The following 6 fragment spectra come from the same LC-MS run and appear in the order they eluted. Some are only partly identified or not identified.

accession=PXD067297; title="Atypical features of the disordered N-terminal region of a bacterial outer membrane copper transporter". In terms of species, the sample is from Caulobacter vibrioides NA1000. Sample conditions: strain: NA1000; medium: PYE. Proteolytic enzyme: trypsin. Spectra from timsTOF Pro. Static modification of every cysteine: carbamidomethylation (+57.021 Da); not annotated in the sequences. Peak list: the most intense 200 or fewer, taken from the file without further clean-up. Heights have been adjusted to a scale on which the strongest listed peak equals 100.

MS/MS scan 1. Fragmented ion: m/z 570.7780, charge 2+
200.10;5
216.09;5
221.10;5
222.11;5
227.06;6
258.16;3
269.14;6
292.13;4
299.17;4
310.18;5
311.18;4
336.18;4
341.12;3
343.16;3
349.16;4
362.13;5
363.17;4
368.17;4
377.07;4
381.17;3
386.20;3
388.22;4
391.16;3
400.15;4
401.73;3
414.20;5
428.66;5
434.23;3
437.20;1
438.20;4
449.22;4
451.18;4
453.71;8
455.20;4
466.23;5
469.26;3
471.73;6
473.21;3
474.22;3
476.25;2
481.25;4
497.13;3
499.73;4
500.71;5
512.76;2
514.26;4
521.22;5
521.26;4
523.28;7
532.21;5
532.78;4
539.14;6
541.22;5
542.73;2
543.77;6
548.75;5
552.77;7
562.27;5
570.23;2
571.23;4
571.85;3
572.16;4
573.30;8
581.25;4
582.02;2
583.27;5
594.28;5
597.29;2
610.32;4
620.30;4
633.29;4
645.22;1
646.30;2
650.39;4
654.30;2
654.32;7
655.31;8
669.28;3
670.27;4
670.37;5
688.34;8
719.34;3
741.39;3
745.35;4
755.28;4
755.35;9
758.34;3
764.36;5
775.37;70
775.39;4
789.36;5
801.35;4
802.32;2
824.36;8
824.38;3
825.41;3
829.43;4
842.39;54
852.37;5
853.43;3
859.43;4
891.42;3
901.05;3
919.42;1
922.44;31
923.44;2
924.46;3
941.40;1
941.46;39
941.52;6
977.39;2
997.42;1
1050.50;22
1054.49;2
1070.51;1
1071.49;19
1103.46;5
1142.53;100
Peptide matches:
* AQVSTGYETGK [secure, 98%]
Assigned peaks:
434.23	y4
597.29	y5
654.32	y6
755.35	y7
842.39	y8
941.46	y9
200.10	b2
299.17	b3
386.20	b4
824.38	y8-18
919.42	b9-18
562.27	precursor-17^2

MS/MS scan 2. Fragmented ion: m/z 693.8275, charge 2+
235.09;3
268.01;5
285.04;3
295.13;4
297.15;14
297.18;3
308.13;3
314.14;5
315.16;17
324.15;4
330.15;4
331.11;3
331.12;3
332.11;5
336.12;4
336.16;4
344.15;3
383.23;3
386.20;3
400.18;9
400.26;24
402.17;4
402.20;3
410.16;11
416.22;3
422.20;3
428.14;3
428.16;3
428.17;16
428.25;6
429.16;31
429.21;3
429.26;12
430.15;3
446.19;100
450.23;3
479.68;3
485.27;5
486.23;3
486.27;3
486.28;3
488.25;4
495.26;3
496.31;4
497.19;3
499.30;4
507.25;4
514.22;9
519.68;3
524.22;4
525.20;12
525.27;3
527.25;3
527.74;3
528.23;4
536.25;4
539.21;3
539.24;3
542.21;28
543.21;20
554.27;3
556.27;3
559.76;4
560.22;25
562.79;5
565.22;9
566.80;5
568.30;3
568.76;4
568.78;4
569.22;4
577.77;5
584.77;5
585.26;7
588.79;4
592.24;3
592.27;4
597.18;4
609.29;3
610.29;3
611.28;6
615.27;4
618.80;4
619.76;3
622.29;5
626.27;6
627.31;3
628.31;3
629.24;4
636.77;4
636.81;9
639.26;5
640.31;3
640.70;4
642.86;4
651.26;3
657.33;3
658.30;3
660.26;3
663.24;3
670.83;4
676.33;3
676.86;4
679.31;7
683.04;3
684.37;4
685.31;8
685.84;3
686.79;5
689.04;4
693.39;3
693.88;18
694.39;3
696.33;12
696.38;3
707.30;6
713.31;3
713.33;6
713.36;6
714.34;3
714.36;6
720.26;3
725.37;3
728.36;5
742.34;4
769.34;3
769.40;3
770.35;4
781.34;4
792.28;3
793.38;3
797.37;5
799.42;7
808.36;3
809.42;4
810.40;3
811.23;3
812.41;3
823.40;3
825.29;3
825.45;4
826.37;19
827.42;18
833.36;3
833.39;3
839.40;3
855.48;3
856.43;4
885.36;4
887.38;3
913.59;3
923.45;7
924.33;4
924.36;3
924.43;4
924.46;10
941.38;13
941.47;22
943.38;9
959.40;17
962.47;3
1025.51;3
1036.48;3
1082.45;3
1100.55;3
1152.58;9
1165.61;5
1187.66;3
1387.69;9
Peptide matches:
* VTNIGGDGLNPNTD [secure, 99%]
Assigned peaks:
235.09	y2
446.19	y4
560.22	y5
959.40	y10
315.16	b3
428.25	b4
485.27	b5
657.33	b7
827.42	b9
941.47	b10
1152.58	b12
331.12	y3-18
332.11	y3-17
428.17	y4-18
429.16	y4-17
542.21	y5-18
713.31	y7-17
885.36	y9-17
941.38	y10-18
297.15	b3-18
525.27	b6-17
696.33	b8-18
809.42	b9-18
810.40	b9-17
923.45	b10-18
924.43	b10-17
400.26	a4
685.31	precursor-17^2
386.20	internal TNIG
400.18	internal DGLN
543.21	y5-18 M+1

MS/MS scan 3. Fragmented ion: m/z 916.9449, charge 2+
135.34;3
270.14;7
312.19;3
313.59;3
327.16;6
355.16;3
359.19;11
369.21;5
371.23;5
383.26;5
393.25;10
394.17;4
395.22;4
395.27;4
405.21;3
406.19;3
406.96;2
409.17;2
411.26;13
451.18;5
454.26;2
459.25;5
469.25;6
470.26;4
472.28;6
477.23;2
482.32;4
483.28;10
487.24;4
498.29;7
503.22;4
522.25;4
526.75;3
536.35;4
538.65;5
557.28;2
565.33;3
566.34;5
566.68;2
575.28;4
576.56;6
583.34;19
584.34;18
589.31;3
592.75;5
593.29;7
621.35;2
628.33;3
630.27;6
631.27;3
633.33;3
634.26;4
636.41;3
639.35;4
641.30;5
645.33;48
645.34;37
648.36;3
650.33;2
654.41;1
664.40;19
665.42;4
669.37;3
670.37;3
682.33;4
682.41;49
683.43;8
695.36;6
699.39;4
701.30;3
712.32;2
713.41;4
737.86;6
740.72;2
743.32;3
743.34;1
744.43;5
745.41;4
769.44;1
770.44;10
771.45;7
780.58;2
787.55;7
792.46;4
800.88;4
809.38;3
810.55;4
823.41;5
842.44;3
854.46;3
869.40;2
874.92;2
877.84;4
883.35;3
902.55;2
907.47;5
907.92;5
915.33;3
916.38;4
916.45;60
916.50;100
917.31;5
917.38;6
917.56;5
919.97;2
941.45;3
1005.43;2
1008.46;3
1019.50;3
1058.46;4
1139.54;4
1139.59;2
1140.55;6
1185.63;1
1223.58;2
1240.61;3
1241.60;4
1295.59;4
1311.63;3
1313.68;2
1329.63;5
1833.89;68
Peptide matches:
* STGLYATDPILAQ(deam)HGCK [uncertain, 40%]
* something unlisted [uncertain, 60%]
Assigned peaks:
630.27	y5
701.30	y6
1139.54	y10
1240.61	y11
1311.63	y12
737.86	y13^2
359.19	b4
522.25	b5
593.29	b6
809.38	b8
1019.50	b10
1223.58	y11-17
575.28	b6-18
1185.63	b12-18
631.27	y5 M+1
1140.55	y10 M+1

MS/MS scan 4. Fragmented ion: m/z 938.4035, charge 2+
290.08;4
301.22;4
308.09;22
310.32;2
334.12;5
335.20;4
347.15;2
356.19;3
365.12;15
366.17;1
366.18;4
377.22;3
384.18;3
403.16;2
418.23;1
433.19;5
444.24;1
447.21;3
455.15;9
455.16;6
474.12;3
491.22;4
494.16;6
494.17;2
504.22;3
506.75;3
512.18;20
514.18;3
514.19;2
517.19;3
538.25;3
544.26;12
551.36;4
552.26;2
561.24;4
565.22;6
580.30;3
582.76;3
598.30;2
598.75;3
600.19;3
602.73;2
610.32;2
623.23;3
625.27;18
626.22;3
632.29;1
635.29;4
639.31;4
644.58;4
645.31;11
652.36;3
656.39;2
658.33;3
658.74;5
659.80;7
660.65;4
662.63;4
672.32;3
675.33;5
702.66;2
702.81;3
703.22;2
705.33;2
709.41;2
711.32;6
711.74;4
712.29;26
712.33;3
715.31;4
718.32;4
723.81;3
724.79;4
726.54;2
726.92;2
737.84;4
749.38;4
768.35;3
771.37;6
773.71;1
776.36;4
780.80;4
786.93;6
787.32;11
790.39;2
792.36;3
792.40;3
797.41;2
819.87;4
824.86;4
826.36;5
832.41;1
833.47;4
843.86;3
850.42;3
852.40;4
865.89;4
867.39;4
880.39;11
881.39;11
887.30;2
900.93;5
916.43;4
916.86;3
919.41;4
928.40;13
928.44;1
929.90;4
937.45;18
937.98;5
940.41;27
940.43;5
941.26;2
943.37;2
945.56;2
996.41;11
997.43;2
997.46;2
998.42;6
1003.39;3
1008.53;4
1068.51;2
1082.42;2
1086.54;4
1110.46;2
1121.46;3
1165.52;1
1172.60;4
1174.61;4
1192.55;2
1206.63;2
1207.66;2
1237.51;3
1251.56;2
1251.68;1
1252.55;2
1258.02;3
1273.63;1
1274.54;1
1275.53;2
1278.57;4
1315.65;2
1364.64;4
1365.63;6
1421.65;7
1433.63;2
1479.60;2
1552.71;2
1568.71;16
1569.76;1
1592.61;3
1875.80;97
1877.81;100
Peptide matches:
* LGICGEHGGDPASIGFCE [favoured, 80%]
* something unlisted [outside chance, 20%]
Assigned peaks:
308.09	y2
455.16	y3
512.18	y4
625.27	y5
712.29	y6
880.39	y8
1592.61	y15
996.41	b10
582.76	b12^2
1251.56	b13
1364.64	b14
1421.65	b15
711.32	b15^2
1568.71	b16
290.08	y2-18
494.17	y4-18
929.90	precursor-17^2
1875.80	precursor
365.12	internal GFC
1252.55	b13 M+1

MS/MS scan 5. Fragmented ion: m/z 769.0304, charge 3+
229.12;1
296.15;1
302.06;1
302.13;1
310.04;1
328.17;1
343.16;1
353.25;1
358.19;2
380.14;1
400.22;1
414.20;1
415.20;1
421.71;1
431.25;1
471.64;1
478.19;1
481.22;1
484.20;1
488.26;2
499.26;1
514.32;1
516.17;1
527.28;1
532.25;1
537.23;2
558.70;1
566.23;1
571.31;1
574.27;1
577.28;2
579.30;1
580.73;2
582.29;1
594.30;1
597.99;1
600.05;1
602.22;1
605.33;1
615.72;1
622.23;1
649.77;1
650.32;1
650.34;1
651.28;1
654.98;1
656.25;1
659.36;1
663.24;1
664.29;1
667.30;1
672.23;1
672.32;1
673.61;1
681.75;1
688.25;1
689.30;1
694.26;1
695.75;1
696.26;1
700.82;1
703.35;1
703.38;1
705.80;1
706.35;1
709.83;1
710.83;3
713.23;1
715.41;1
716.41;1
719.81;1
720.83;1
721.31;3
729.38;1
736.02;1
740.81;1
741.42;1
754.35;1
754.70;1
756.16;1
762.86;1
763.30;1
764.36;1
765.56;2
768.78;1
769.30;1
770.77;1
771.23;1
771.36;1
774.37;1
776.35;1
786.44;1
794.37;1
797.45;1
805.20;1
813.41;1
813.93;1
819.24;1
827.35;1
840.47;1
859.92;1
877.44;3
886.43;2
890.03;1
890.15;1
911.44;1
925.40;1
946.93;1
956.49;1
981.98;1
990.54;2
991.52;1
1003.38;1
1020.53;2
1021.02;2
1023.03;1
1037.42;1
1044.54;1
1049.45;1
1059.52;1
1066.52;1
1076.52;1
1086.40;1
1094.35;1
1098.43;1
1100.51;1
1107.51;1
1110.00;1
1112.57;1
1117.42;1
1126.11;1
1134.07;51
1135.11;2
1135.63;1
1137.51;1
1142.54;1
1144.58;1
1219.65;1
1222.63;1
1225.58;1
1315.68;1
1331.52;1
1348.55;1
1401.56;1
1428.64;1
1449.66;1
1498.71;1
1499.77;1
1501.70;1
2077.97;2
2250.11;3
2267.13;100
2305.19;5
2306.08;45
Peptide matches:
* VENALDKDYQTILNYGTPGR + a potassium ion in place of a proton (+37.956 Da) (site open) [uncertain, 40%]
* something unlisted [uncertain, 60%]
Assigned peaks:
650.32	y6
764.36	y7
877.44	y8
990.54	y9
1219.65	y11
813.41	y14^2
981.98	y17^2
654.98	y17^3
229.12	b2
343.16	b3
414.20	b4
527.28	b5
1428.64	b12
771.36	b13^2
663.24	b6-17
649.77	b11-17^2
705.80	b12-18^2

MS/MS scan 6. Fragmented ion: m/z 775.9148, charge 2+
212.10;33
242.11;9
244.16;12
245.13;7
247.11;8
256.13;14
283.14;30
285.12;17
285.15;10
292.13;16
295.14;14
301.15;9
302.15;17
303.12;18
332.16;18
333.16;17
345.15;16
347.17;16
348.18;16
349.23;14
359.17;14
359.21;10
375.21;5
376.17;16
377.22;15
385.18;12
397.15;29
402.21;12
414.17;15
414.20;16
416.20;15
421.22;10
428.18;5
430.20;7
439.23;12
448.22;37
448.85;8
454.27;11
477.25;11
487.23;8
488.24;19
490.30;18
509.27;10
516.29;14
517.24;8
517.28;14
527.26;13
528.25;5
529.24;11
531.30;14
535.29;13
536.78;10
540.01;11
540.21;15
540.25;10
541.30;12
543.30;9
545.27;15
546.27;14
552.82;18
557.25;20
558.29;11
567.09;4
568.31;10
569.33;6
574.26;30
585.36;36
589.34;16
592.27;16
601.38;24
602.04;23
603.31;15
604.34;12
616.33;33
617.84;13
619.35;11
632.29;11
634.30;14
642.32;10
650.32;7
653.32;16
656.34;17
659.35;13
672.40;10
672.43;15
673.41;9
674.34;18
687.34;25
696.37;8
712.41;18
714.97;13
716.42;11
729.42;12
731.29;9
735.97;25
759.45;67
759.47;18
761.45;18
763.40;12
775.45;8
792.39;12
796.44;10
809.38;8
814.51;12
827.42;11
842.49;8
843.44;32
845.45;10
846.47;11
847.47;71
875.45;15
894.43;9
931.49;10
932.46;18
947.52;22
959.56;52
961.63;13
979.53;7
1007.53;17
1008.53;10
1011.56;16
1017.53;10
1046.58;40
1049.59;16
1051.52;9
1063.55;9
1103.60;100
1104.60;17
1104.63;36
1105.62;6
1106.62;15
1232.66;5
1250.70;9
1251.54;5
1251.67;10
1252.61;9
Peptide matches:
* AASAFGSLSSALLMPK [secure, 99%]
Assigned peaks:
244.16	y2
375.21	y3
601.38	y5
672.40	y6
759.45	y7
846.47	y8
959.56	y9
1046.58	y10
1103.60	y11
1250.70	y12
301.15	b4
448.22	b5
592.27	b7
792.39	b9
1063.55	b12
543.30	y11-18^2
1232.66	y12-18
696.37	y14-17^2
212.10	b3-18
283.14	b4-18
430.20	b5-18
487.23	b6-18
574.26	b7-18
687.34	b8-18
932.46	b11-18
292.13	internal FGS
673.41	y6 M+1
1104.60	y11 M+1